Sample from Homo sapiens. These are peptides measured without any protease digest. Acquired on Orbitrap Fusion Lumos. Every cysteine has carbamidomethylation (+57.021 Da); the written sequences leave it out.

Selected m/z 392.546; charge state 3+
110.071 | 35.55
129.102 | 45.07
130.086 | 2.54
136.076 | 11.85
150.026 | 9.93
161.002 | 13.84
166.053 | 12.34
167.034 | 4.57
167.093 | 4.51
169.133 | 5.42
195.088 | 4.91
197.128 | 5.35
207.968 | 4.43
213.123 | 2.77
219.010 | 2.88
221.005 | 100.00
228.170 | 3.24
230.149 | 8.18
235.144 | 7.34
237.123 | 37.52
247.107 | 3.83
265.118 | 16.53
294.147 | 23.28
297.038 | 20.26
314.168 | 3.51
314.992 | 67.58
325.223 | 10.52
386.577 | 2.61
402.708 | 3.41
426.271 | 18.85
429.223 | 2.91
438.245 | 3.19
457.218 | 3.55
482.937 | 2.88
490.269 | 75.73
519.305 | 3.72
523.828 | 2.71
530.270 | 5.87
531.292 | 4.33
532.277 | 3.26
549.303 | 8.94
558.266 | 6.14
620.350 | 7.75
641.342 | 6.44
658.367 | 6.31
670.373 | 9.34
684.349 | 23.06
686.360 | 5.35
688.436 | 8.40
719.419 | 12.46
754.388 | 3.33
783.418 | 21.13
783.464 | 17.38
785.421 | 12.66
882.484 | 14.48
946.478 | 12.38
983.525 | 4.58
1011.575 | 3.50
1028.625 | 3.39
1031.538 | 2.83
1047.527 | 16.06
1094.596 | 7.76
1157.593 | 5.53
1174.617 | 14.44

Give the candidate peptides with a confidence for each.
KTYVGHPVKM[Oxidation] [99%]

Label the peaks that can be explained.
110.071,imm H
136.076,imm Y
166.053,y1+
213.123,b2-NH3+
230.149,b2+
237.123,y4-NH3++
294.147,y2+
314.168,y5++
325.223,internal-PVK
426.271,y4-CH4SO+
457.218,internal-YVGH
490.269,y4+
531.292,b5-H2O+
532.277,b5-NH3+
549.303,b5+
620.350,y6-CH4SO+
658.367,a6+
684.349,y6+
686.360,b6+
719.419,y7-CH4SO+
783.418,b7+
882.484,b8+
946.478,y8+
983.525,y9-CH4SO+
1047.527,y9+